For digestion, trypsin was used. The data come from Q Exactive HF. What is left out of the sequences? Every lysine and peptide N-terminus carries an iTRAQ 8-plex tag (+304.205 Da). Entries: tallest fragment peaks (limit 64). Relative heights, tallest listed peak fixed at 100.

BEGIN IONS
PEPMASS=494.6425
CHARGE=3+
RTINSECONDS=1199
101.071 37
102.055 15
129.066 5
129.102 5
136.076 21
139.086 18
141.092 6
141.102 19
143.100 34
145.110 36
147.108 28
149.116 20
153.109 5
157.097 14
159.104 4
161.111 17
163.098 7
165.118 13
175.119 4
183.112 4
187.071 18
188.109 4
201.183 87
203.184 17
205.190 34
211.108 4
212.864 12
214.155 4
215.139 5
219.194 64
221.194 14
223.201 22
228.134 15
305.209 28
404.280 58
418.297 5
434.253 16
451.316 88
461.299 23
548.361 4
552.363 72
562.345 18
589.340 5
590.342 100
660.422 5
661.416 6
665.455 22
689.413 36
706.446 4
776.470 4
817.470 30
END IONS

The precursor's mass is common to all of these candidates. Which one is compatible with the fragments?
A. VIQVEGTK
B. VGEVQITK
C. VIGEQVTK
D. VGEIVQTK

Final answer: B, VGEVQITK.

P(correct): 99%
Matched peaks: 451.316 = y1+ | 552.363 = y2+ | 665.455 = y3+ | 404.280 = b1+ | 461.299 = b2+ | 590.342 = b3+ | 689.413 = b4+ | 817.470 = b5+ | 776.470 = y4-NH3+ | 562.345 = a3+ | 661.416 = a4+ | 101.071 = Imm-Q | 102.055 = Imm-E | 305.209 = cleaved tag